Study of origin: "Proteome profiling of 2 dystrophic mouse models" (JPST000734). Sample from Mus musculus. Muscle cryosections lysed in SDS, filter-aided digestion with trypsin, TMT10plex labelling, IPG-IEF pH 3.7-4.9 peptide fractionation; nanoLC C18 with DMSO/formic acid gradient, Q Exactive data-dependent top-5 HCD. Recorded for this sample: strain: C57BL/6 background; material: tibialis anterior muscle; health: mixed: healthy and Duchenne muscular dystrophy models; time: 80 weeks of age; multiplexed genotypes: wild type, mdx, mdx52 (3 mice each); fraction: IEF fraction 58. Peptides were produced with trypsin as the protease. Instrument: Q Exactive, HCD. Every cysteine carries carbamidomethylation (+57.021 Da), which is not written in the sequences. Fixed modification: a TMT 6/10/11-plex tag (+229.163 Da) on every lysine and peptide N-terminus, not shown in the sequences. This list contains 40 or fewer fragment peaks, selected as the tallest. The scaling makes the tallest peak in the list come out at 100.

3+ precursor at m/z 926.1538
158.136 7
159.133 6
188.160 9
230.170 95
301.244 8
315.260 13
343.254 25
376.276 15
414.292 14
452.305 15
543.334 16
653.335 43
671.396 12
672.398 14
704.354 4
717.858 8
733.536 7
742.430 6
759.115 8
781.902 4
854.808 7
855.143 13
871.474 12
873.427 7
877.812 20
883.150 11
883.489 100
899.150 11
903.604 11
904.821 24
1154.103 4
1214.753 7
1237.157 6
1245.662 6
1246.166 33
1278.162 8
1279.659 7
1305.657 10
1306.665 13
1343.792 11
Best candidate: LAEQAERYDEM[Oxidation]VESM[Oxidation]KK
Estimated probability: 0.99
Modified residues: oxidation on M11 and oxidation on M15
Precursor error: +0.2 ppm
Matched intensity: 50%
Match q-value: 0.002
Protein: 14-3-3 protein epsilon (Ywhae, P62259)
Order not fixed by the main ion series: R7-D9, M11-M15
Matched peaks:
158.136 7 n/a
159.133 6 n/a
188.160 9 n/a
230.170 95 whole tag
301.244 8 n/a
315.260 13 a_1
343.254 25 b_1
376.276 15 y_1
414.292 14 b_2
452.305 15 n/a
543.334 16 b_3
653.335 43 b_9(2+)
671.396 12 b_4
672.398 14 n/a
704.354 4 n/a
717.858 8 b_10(2+)
733.536 7 y_2
742.430 6 b_5
759.115 8 n/a
781.902 4 n/a
854.808 7 n/a
855.143 13 n/a
871.474 12 b_6
873.427 7 n/a
877.812 20 n/a
883.150 11 n/a
883.489 100 n/a
899.150 11 n/a
903.604 11 y_4-CH4SO
904.821 24 precursor-CH4SO(3+)
1154.103 4 n/a
1214.753 7 n/a
1237.157 6 n/a
1245.662 6 n/a
1246.166 33 n/a
1278.162 8 n/a
1279.659 7 n/a
1305.657 10 b_9
1306.665 13 b_9 13C
1343.792 11 n/a